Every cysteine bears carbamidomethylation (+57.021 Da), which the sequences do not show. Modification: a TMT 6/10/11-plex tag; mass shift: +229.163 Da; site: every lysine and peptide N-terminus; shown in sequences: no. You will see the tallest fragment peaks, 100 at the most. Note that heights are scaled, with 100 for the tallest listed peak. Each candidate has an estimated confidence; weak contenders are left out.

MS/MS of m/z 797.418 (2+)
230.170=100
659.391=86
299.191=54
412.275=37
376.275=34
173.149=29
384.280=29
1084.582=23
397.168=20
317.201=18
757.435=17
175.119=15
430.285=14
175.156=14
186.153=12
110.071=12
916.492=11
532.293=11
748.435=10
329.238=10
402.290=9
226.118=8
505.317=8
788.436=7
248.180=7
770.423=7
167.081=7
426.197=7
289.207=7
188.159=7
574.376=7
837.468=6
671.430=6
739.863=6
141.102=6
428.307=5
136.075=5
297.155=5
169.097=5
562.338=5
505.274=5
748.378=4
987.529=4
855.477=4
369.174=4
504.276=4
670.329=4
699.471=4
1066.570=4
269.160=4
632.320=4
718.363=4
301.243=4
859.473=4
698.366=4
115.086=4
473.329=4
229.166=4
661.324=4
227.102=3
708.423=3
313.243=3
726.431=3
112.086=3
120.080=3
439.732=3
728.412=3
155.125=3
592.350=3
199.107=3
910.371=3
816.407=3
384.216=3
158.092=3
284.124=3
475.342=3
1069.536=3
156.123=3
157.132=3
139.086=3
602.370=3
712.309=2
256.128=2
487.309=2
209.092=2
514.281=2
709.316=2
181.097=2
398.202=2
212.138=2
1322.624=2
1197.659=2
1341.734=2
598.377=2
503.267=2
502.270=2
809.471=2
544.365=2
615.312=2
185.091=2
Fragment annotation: 226.118 is internal PAG, 230.170 is intact tag, 284.124 is internal EPG, 297.155 is internal PAGA, 369.174 is a1, 376.275 is y1, 397.168 is b1, 412.275 is b2-H3PO4, 426.197 is internal PAGAE, 487.309 is y2-H2O, 505.317 is y2, 562.338 is y3, 659.391 is y4, 708.423 is b6-H3PO4, 748.435 is prec-H3PO4²⁺, 770.423 is y5-H2O, 788.436 is y5, 837.468 is b7-H3PO4, 859.473 is y6, 916.492 is y7, 987.529 is y8, 1066.570 is y9-H2O, 1084.582 is y9, 1197.659 is y10
Putative peptide: S[+79.9663]IPAGAEPGEK
Conf.: high
PTMs: phosphorylation on S1
Theoretical neutral mass: 1592.8217 Da
Share of listed intensity explained: 46%
From protein: Jupiter microtubule associated homolog 2 (JPT2, Q9H910)
Residues: 132-142
Stretches of unproven order: none

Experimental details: The sample was prepared from Homo sapiens. The sample: strain: HuCCT1; material: biliary tract cancer cells; extract: IMAC phosphopeptide enrichment. Digestion: trypsin. Spectra were acquired on Q Exactive.